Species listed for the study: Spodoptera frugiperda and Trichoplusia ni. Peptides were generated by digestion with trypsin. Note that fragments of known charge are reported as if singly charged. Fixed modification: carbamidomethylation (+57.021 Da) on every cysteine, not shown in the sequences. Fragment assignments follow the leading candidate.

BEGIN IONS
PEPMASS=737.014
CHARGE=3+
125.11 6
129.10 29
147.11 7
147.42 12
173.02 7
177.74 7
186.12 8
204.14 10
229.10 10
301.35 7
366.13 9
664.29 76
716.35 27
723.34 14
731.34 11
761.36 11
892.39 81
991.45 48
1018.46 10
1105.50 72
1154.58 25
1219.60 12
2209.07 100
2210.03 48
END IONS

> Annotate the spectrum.
mz,ion
129.10,y1-H2O
147.11,y1
186.12,b2
204.14,y2
229.10,internal PM
664.29,b6
723.34,y7
731.34,parent-NH3(3+)
761.36,b7
892.39,b8
991.45,b9
1018.46,y10
1105.50,y11
1154.58,y12-CH4SO

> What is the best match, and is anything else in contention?
KGESFDPMVLSGTHVM(ox)EGSGK
Chance of being right: 99%

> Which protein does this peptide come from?
Calcium-transporting ATPase (LOC118280605, A0A9R0DYN2, Spodoptera frugiperda), residues 377 to 397; it is shared, with other genes numbering 2.

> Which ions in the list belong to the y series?
y1, y2, y7, y10 and y11.

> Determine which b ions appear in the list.
b2, b6, b7, b8 and b9.